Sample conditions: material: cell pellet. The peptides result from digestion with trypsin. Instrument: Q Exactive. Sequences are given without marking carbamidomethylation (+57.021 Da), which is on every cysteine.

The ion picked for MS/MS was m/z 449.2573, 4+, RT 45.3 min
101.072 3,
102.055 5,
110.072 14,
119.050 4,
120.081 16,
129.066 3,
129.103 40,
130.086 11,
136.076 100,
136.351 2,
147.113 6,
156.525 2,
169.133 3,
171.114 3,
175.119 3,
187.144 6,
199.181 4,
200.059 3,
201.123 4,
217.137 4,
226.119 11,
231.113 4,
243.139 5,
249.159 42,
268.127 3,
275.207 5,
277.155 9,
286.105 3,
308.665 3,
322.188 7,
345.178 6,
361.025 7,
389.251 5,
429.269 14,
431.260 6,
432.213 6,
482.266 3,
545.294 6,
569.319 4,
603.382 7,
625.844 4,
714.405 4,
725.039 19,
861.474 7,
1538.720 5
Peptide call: SKESILYLEQTLNKK, 99%
Precursor mass error: +3.7 ppm
Intensity explained: 48%
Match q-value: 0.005
Neutral mass: 1793.000 Da
Labelled peaks:
147.113 → y1
275.207 → y2
389.251 → y3
603.382 → y5
345.178 → b3
432.213 → b4
545.294 → b5
129.103 → y1-18
130.086 → y1-17
714.405 → y6-17
101.072 → immonium Q
102.055 → immonium E
136.076 → immonium Y